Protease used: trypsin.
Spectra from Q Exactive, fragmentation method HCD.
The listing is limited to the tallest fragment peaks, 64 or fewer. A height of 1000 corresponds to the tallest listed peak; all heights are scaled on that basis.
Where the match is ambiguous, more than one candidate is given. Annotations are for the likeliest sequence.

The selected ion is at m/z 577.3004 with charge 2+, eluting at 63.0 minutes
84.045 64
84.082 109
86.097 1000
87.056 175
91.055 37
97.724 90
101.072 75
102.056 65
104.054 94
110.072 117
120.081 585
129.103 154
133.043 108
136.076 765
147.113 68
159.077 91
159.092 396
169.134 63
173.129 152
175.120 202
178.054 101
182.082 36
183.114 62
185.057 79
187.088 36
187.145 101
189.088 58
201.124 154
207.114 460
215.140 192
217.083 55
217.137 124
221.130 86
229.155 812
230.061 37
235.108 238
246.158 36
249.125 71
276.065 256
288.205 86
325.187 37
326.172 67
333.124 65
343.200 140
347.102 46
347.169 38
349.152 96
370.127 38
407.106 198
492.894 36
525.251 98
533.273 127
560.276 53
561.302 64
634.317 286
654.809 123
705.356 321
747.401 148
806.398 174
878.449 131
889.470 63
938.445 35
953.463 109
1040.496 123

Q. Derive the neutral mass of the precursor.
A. 1152.586 Da, obtained as 2 × (m/z − 1.00728).

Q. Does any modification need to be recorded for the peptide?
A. No modification to report.

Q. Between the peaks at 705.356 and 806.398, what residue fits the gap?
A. The spacing of 101.042 matches threonine (T), whose residue mass is 101.048.

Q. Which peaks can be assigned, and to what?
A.
| m/z | ion |
|---|---|
| 86.10 | imm. L/I |
| 120.08 | imm. F |
| 705.36 | y7 |
| 175.12 | y1 |
| 806.40 | y8 |
| 201.12 | b2 |
| 173.13 | a2 |
| 1040.50 | y10 |
| 102.06 | imm. E |
| 84.05 | imm. E-H2O |
| 561.30 | y5 |
| 183.11 | b2-H2O |

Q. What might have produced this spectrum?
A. ISFTGSTEVGR
Conf.: firm, 99%

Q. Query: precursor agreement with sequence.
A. The error is +7.6 ppm relative to the theoretical m/z of 577.2960.

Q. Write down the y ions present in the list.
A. y1, y5, y7, y8 and y10.